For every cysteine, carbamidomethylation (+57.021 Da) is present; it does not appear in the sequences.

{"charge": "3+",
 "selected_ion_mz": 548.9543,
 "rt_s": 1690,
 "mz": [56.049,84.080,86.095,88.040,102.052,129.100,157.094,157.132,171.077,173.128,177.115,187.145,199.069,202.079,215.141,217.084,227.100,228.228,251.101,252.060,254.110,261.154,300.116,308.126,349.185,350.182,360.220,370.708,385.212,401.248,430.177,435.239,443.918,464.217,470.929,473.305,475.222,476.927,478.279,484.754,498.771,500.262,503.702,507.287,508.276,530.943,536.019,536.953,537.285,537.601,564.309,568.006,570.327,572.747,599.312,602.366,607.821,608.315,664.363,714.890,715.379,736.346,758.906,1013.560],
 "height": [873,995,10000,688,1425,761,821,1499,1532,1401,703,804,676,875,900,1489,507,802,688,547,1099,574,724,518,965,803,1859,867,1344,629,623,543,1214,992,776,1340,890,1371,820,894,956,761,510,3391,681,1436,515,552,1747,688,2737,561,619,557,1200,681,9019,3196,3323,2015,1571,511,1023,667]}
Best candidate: ESTLSNPDKAEIVNK (firm, 99%)
Mods: none; Chemical formula: C69H117N19O27; Calculated monoisotopic mass: 1643.8366 Da; Precursor mass error: +2.7 ppm; Intensity explained: 51%; Bonds covered: 9 of 14; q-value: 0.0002; Protein match: NmrA-like domain-containing protein (L484_018564, W9QRT5); Precursor neutral mass: 1643.841 Da; Order not shown by the fragments: E1-S2, P7-D8, K9-E11, N14-K15
Annotated peaks:
261.15 → y2
360.22 → y3
473.31 → y4
401.25 → y7^2
1013.56 → y9
507.29 → y9^2
564.31 → y10^2
607.82 → y11^2
664.36 → y12^2
714.89 → y13^2
476.93 → y13^3
217.08 → b2
498.77 → y9-NH3^2
599.31 → y11-NH3^2
199.07 → b2-H2O
300.12 → b3-H2O
84.08 → immonium K-NH3
86.10 → immonium L/I
88.04 → immonium D

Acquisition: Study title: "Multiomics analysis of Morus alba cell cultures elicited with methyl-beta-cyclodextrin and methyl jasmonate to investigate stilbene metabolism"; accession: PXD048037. The sample was prepared from Morus alba. Sample conditions: material: suspension culture cells; extract: total protein, phenol extraction, tryptic digest; time: 24 h. The peptides come from proteins digested with trypsin. Spectra from 6550 iFunnel Q-TOF LC/MS, fragmentation method CID.